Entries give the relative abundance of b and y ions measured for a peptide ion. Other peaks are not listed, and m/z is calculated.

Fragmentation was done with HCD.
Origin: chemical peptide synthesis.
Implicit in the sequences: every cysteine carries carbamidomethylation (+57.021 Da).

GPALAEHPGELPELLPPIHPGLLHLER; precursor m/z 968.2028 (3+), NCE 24
155.081 <0.005> (b2)
175.119 <0.021> (y1)
226.119 <0.015> (b3)
304.162 <0.005> (y2)
339.203 <0.012> (b4)
410.240 <0.015> (b5)
417.246 <0.003> (y3)
467.777 <0.019> (y8(2+))
536.307 <0.032> (y9(2+))
539.282 <0.025> (b6)
554.305 <0.011> (y4)
585.301 <0.003> (b12(2+))
641.375 <0.012> (y11(2+))
649.822 <0.078> (b13(2+))
667.389 <0.005> (y5)
676.341 <0.136> (b7)
689.901 <1.000> (y12(2+))
706.364 <0.151> (b14(2+))
746.443 <0.035> (y13(2+))
762.906 <0.101> (b15(2+))
773.394 <0.008> (b8)
802.985 <0.018> (y14(2+))
811.433 <0.025> (b16(2+))
830.416 <0.003> (b9)
837.494 <0.008> (y7)
859.959 <0.007> (b17(2+))
916.033 <0.029> (y16(2+))
934.547 <0.164> (y8)
959.458 <0.022> (b10)
972.575 <0.014> (y17(2+))
985.031 <0.114> (b19(2+))
1033.557 <0.004> (b20(2+))
1065.607 <0.014> (y19(2+))
1071.606 <0.038> (y9)
1072.542 <0.037> (b11)
1114.134 <0.160> (y20(2+))
1169.595 <0.003> (b12)
1175.152 <0.007> (b23(2+))
1182.663 <0.044> (y21(2+))
1184.690 <0.005> (y10)
1247.184 <0.022> (y22(2+))
1281.743 <0.056> (y11)
1298.638 <0.021> (b13)
1364.745 <0.013> (b26(2+))
1374.763 <0.004> (y25(2+))
1378.795 <0.196> (y12)
1411.722 <0.031> (b14)
1491.879 <0.005> (y13)
1524.806 <0.206> (b15)
1831.995 <0.007> (b18)

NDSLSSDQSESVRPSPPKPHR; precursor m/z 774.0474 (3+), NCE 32
175.119 <0.055> (y1)
230.077 <0.312> (b2)
317.109 <0.142> (b3)
536.312 <0.038> (y9(2+))
629.362 <0.048> (y11(2+))
693.884 <0.038> (y12(2+))
737.400 <0.095> (y13(2+))
801.429 <0.171> (y14(2+))
858.942 <0.156> (y15(2+))
902.458 <0.465> (y16(2+))
945.974 <1.000> (y17(2+))
1002.516 <0.240> (y18(2+))
1046.032 <0.331> (y19(2+))

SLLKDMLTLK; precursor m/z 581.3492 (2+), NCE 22
147.113 <0.292> (y1)
201.123 <0.536> (b2)
260.197 <0.140> (y2)
314.207 <0.210> (b3)
361.245 <0.080> (y3)
424.749 <0.141> (y7(2+))
442.302 <0.042> (b4)
451.754 <0.042> (b8(2+))
481.291 <1.000> (y8(2+))
537.833 <0.093> (y9(2+))
557.329 <0.178> (b5)
605.369 <0.211> (y5)
688.370 <0.044> (b6)
720.396 <0.500> (y6)
801.454 <0.095> (b7)
848.491 <0.575> (y7)
902.502 <0.145> (b8)
961.575 <0.434> (y8)
1015.586 <0.240> (b9)

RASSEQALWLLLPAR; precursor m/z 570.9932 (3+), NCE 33
158.092 <0.004> (b3(2+))
172.108 <0.013> (y3(2+))
175.119 <0.135> (y1)
228.146 <0.004> (b2)
228.650 <0.004> (y4(2+))
246.156 <0.012> (y2)
266.130 <0.016> (b5(2+))
315.178 <0.013> (b3)
330.159 <0.106> (b6(2+))
343.209 <0.475> (y3)
365.678 <0.159> (b7(2+))
402.210 <0.029> (b4)
422.220 <0.067> (b8(2+))
434.774 <0.004> (y7(2+))
456.293 <0.548> (y4)
515.259 <0.275> (b9(2+))
531.252 <0.136> (b5)
569.377 <1.000> (y5)
571.801 <0.049> (b10(2+))
659.311 <0.245> (b6)
682.461 <0.635> (y6)
730.348 <0.648> (b7)
843.432 <0.818> (b8)
868.540 <0.514> (y7)
981.624 <0.052> (y8)
1029.511 <0.278> (b9)
1052.661 <0.018> (y9)
1142.595 <0.070> (b10)
1255.679 <0.014> (b11)

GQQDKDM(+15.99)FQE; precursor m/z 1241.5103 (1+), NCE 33
186.087 <0.448> (b2)
314.146 <0.280> (b3)
423.187 <0.057> (y3)
429.173 <0.358> (b4)
557.268 <0.154> (b5)
672.295 <1.000> (b6)
813.345 <0.180> (y6)
819.330 <0.236> (b7)
928.372 <0.112> (y7)
966.399 <0.162> (b8)
1056.430 <0.031> (y8)
1094.457 <0.084> (b9)

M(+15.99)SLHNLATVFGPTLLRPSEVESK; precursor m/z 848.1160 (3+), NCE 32
147.113 <0.603> (y1)
234.145 <1.000> (y2)
235.075 <0.270> (b2)
348.159 <0.254> (b3)
442.718 <0.134> (b8(2+))
462.256 <0.161> (y4)
485.218 <0.213> (b4)
599.261 <0.256> (b5)
678.380 <0.236> (y12(2+))
706.891 <0.456> (y13(2+))
712.345 <0.307> (b6)
775.383 <0.213> (y7)
780.425 <0.492> (y14(2+))
783.382 <0.260> (b7)
880.483 <0.203> (y16(2+))
884.429 <0.354> (b8)
916.002 <0.438> (y17(2+))
931.484 <0.153> (y8)
972.544 <0.295> (y18(2+))
983.498 <0.200> (b9)
1029.565 <0.451> (y19(2+))
1044.568 <0.246> (y9)
1098.095 <0.273> (y20(2+))
1130.566 <0.222> (b10)
1155.102 <0.298> (b21(2+))
1355.753 <0.149> (y12)
1412.774 <0.291> (y13)
1559.843 <0.163> (y14)

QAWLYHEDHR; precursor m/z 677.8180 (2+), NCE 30
175.119 <0.215> (y1)
200.103 <0.122> (b2)
312.178 <1.000> (y2)
347.157 <0.050> (y5(2+))
386.182 <0.214> (b3)
427.205 <0.048> (y3)
428.688 <0.096> (y6(2+))
485.230 <0.048> (y7(2+))
499.266 <0.023> (b4)
556.247 <0.115> (y4)
578.270 <0.158> (y8(2+))
613.789 <0.066> (y9(2+))
662.330 <0.019> (b5)
693.306 <0.338> (y5)
856.370 <0.409> (y6)
969.454 <0.236> (y7)
1043.458 <0.079> (b8)
1155.533 <0.166> (y8)

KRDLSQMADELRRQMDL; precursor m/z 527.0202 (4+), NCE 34
132.102 <0.173> (y1)
200.619 <0.055> (b3(2+))
247.129 <0.040> (y2)
257.161 <0.047> (b4(2+))
285.203 <0.045> (b2)
300.677 <0.104> (b5(2+))
364.706 <0.092> (b6(2+))
400.230 <0.142> (b3)
409.719 <0.086> (y6(2+))
416.212 <0.012> (y10(3+))
430.226 <0.045> (b7(2+))
459.892 <0.022> (y11(3+))
465.745 <0.028> (b8(2+))
466.261 <0.359> (y7(2+))
506.228 <0.015> (y4)
513.314 <0.199> (b4)
523.258 <0.339> (b9(2+))
530.782 <0.308> (y8(2+))
533.951 <0.011> (b13(3+))
587.780 <0.048> (b10(2+))
588.296 <0.307> (y9(2+))
600.346 <0.083> (b5)
620.317 <0.022> (b15(3+))
623.814 <1.000> (y10(2+))
659.660 <0.036> (y16(3+))
689.334 <0.915> (y11(2+))
728.405 <0.082> (b6)
753.364 <0.198> (y12(2+))
796.880 <0.051> (y13(2+))
853.422 <0.014> (y14(2+))
859.445 <0.015> (b7)

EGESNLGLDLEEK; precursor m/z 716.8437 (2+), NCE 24
147.113 <0.049> (y1)
187.071 <0.041> (b2)
276.155 <0.105> (y2)
316.114 <0.071> (b3)
403.146 <0.021> (b4)
405.198 <0.084> (y3)
458.753 <0.003> (y8(2+))
515.774 <0.007> (y9(2+))
517.189 <0.035> (b5)
518.282 <0.090> (y4)
559.290 <0.023> (y10(2+))
623.812 <0.019> (y11(2+))
630.273 <0.095> (b6)
633.309 <0.245> (y5)
652.322 <0.015> (y12(2+))
687.294 <0.013> (b7)
746.393 <0.139> (y6)
800.378 <0.017> (b8)
803.415 <1.000> (y7)
915.405 <0.016> (b9)
916.499 <0.271> (y8)
1028.490 <0.011> (b10)
1030.542 <0.131> (y9)
1117.573 <0.177> (y10)
1157.532 <0.014> (b11)
1246.616 <0.020> (y11)
1286.575 <0.010> (b12)
1303.638 <0.006> (y12)

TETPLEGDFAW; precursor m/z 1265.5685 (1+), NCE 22
276.134 <0.006> (y2)
332.145 <0.013> (b3)
429.198 <0.003> (b4)
542.282 <0.040> (b5)
595.251 <0.026> (y5)
671.325 <0.269> (b6)
724.294 <0.169> (y6)
728.346 <0.065> (b7)
837.378 <0.010> (y7)
843.373 <0.220> (b8)
934.430 <0.812> (y8)
990.441 <0.509> (b9)
1035.478 <0.326> (y9)
1061.479 <1.000> (b10)

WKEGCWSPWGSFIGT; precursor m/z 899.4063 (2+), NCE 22
120.066 <0.009> (y1)
177.087 <0.030> (y2)
290.171 <0.142> (y3)
315.182 <0.140> (b2)
437.239 <0.100> (y4)
444.224 <0.037> (b3)
501.246 <0.029> (b4)
524.271 <0.030> (y5)
581.293 <0.057> (y6)
661.276 <0.138> (b5)
681.290 <0.035> (b11(2+))
754.824 <0.318> (b12(2+))
767.372 <0.028> (y7)
806.367 <0.008> (y14(2+))
811.366 <1.000> (b13(2+))
839.877 <0.330> (b14(2+))
847.356 <0.284> (b6)
864.425 <0.571> (y8)
934.388 <0.542> (b7)
951.457 <0.232> (y9)
1031.440 <0.022> (b8)
1137.536 <0.039> (y10)
1217.520 <0.138> (b9)
1274.541 <0.050> (b10)
1297.567 <0.009> (y11)
1354.589 <0.018> (y12)
1361.573 <0.099> (b11)
1483.631 <0.070> (y13)
1508.642 <0.131> (b12)
1621.726 <0.010> (b13)